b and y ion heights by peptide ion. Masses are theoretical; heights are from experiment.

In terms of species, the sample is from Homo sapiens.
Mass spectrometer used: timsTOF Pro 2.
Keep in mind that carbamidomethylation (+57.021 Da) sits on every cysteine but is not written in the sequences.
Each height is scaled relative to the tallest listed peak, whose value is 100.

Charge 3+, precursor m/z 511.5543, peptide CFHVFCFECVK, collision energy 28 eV
246.181 → 32 [y(2)]
346.155 → 27 [b(5)(2+)]
406.212 → 64 [y(3)]
445.165 → 43 [b(3)]
535.254 → 35 [y(4)]
544.234 → 42 [b(4)]
613.278 → 32 [y(9)(2+)]
682.323 → 100 [y(5)]
691.302 → 43 [b(5)]
842.354 → 77 [y(6)]
851.333 → 95 [b(6)]
989.422 → 34 [y(7)]
998.401 → 32 [b(7)]
1127.444 → 20 [b(8)]

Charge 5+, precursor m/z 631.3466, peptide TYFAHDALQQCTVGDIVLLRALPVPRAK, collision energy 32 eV
265.118 → 34 [b(2)]
334.216 → 65 [y(6)(2+)]
412.187 → 19 [b(3)]
471.304 → 42 [y(4)]
483.224 → 60 [b(4)]
504.327 → 57 [y(9)(2+)]
524.248 → 39 [b(9)(2+)]
560.869 → 46 [y(10)(2+)]
588.278 → 36 [b(10)(2+)]
617.411 → 60 [y(11)(2+)]
620.283 → 59 [b(5)]
666.946 → 41 [y(12)(2+)]
667.425 → 20 [y(6)]
668.293 → 62 [b(11)(2+)]
723.488 → 41 [y(13)(2+)]
735.310 → 55 [b(6)]
768.351 → 23 [b(13)(2+)]
781.001 → 41 [y(14)(2+)]
806.347 → 76 [b(7)]
809.512 → 62 [y(15)(2+)]
859.046 → 59 [y(16)(2+)]
909.570 → 37 [y(17)(2+)]
919.431 → 100 [b(8)]
1047.489 → 29 [b(9)]

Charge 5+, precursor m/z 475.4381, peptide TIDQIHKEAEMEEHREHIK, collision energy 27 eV
397.256 → 18 [y(3)]
410.233 → 91 [y(6)(2+)]
458.225 → 62 [b(4)]
539.275 → 100 [y(8)(2+)]
604.796 → 59 [y(9)(2+)]
669.317 → 95 [y(10)(2+)]
708.367 → 88 [b(6)]
769.357 → 71 [y(12)(2+)]
819.458 → 85 [y(6)]
833.404 → 52 [y(13)(2+)]
901.934 → 76 [y(14)(2+)]
948.501 → 28 [y(7)]
958.476 → 24 [y(15)(2+)]
965.505 → 55 [b(8)]
1077.544 → 50 [y(8)]

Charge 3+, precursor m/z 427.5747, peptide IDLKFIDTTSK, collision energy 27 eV
234.145 → 66 [y(2)]
335.193 → 35 [y(3)]
436.240 → 49 [y(4)]
470.261 → 30 [y(8)(2+)]
470.297 → 90 [b(4)]
551.267 → 100 [y(5)]
584.316 → 78 [y(10)(2+)]
617.366 → 54 [b(5)]
664.351 → 30 [y(6)]
811.420 → 60 [y(7)]
939.515 → 57 [y(8)]
1052.599 → 31 [y(9)]

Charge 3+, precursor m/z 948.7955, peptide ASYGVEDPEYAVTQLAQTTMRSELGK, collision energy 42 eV
379.161 → 100 [b(4)]
478.230 → 81 [b(5)]
607.272 → 37 [b(6)]
611.316 → 70 [y(11)(2+)]
722.299 → 63 [b(7)]
819.352 → 97 [b(8)]
921.482 → 61 [y(8)]
948.996 → 25 [y(17)(2+)]
1022.530 → 41 [y(9)]
1062.044 → 72 [y(19)(2+)]
1111.458 → 28 [b(10)]
1119.557 → 36 [y(20)(2+)]
1150.589 → 44 [y(10)]
1184.078 → 77 [y(21)(2+)]
1221.626 → 28 [y(11)]
1233.613 → 51 [y(22)(2+)]
1262.123 → 49 [y(23)(2+)]
1281.563 → 11 [b(12)]
1321.126 → 33 [b(24)(2+)]
1343.655 → 48 [y(24)(2+)]
1349.637 → 32 [b(25)(2+)]
1563.816 → 47 [y(14)]
1662.884 → 26 [y(15)]

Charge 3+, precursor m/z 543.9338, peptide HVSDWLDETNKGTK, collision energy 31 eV
237.135 → 9 [b(2)]
305.182 → 18 [y(3)]
324.687 → 26 [y(6)(2+)]
369.682 → 27 [b(6)(2+)]
389.209 → 17 [y(7)(2+)]
433.277 → 20 [y(4)]
439.194 → 94 [b(4)]
446.722 → 28 [y(8)(2+)]
503.264 → 14 [y(9)(2+)]
547.320 → 26 [y(5)]
596.304 → 26 [y(10)(2+)]
625.273 → 100 [b(5)]
648.367 → 20 [y(6)]
653.817 → 29 [y(11)(2+)]
691.820 → 20 [b(12)(2+)]
697.333 → 15 [y(12)(2+)]
738.357 → 12 [b(6)]
746.868 → 14 [y(13)(2+)]
777.410 → 10 [y(7)]
853.384 → 14 [b(7)]
892.437 → 52 [y(8)]
1005.521 → 5 [y(9)]
1191.600 → 11 [y(10)]

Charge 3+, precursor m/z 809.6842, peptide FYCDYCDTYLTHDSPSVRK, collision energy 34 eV
303.214 → 40 [y(2)]
311.139 → 62 [b(2)]
402.282 → 18 [y(3)]
463.246 → 39 [y(8)(2+)]
471.170 → 63 [b(3)]
489.314 → 16 [y(4)]
513.770 → 32 [y(9)(2+)]
570.312 → 30 [y(10)(2+)]
586.197 → 78 [b(4)]
586.367 → 21 [y(5)]
651.844 → 36 [y(11)(2+)]
673.399 → 33 [y(6)]
702.367 → 38 [y(12)(2+)]
749.260 → 15 [b(5)]
759.881 → 34 [y(13)(2+)]
788.426 → 11 [y(7)]
839.896 → 63 [y(14)(2+)]
877.827 → 28 [b(13)(2+)]
909.291 → 6 [b(6)]
921.343 → 12 [b(14)(2+)]
921.428 → 100 [y(15)(2+)]
925.485 → 53 [y(8)]
978.941 → 83 [y(16)(2+)]
1024.318 → 27 [b(7)]
1026.533 → 33 [y(9)]
1058.957 → 80 [y(17)(2+)]
1139.617 → 37 [y(10)]
1140.488 → 34 [y(18)(2+)]
1140.970 → 14 [b(18)(2+)]
1288.429 → 20 [b(9)]
1302.680 → 15 [y(11)]
1401.513 → 6 [b(10)]
1403.728 → 23 [y(12)]
1502.560 → 13 [b(11)]
1518.755 → 11 [y(13)]

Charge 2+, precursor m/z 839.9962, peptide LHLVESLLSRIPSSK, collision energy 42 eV
251.150 → 83 [b(2)]
364.234 → 89 [b(3)]
418.230 → 96 [y(4)]
463.303 → 100 [b(4)]
592.345 → 62 [b(5)]
679.377 → 71 [b(6)]
687.415 → 36 [y(6)]
774.447 → 34 [y(7)]
887.531 → 52 [y(8)]
905.545 → 10 [b(8)]
1087.647 → 29 [y(10)]
1148.679 → 51 [b(10)]
1216.690 → 61 [y(11)]
1261.763 → 81 [b(11)]
1315.758 → 60 [y(12)]
1428.842 → 32 [y(13)]

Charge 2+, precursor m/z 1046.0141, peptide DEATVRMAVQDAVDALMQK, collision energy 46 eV
406.212 → 67 [y(3)]
519.296 → 10 [y(4)]
590.333 → 31 [y(5)]
672.331 → 32 [b(6)]
705.360 → 31 [y(6)]
875.466 → 67 [y(8)]
973.477 → 37 [b(9)]
990.492 → 100 [y(9)]
1118.551 → 68 [y(10)]
1217.620 → 49 [y(11)]
1501.695 → 19 [b(14)]